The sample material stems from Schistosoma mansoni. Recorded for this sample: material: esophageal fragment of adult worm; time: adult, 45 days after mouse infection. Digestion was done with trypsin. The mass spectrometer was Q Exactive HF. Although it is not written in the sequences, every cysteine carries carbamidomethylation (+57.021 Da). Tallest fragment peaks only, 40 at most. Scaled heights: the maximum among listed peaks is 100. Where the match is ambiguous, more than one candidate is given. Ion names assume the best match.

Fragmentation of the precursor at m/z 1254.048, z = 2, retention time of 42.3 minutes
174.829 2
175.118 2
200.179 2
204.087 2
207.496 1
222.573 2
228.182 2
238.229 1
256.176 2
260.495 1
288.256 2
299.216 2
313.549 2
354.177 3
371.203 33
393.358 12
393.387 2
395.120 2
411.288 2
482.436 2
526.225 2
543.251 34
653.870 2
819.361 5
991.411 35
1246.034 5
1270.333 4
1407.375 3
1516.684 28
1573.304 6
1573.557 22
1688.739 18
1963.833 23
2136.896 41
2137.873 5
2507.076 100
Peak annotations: {"y1": 175.118, "y15": 1516.684, "y17": 1688.739, "y21": 2136.896, "b2": 256.176, "b3": 371.203, "b5": 543.251, "b7": 819.361, "b9": 991.411, "b3-NH3": 354.177, "b5-NH3": 526.225, "a2": 228.182, "precursor": 2507.076}
Hits:
- RVDGDFEGDESNASLTGASYSSSR - 90%
Modified residues: none; Elemental formula: C101H155N31O44; Intensity explained: 74%; Backbone bonds with an ion: 6 of 23; Organism: Schistosoma mansoni; Measured neutral mass: 2506.081 Da; Stretches of unproven order: R1-V2, G4-D5, F6-E7, G8-D9, E10-S23